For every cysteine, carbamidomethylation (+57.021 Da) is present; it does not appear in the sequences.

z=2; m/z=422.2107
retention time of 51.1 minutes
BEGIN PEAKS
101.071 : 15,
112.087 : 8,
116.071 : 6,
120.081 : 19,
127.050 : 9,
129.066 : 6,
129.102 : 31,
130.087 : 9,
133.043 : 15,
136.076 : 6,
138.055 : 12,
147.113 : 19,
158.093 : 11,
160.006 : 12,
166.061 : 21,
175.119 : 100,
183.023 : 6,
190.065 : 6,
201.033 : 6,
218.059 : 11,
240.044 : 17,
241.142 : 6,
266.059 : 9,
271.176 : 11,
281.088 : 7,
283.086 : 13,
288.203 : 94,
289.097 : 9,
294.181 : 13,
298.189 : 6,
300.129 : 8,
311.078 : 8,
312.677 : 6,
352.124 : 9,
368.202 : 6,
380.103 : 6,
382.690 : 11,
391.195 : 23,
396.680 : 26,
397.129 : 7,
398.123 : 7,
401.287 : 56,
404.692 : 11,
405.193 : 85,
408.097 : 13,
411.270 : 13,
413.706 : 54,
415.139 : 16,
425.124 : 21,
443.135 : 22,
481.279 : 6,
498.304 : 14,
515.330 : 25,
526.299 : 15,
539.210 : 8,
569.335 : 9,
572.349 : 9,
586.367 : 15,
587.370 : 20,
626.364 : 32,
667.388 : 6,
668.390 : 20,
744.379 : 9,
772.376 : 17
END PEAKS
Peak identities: -
Top hit: no peptide assigned

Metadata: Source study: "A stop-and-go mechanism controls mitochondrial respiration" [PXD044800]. This one is from Saccharomyces cerevisiae. Experimental condition: material: mitochondria. Digested with trypsin. Measurements were performed with Orbitrap Exploris 480 as the instrument.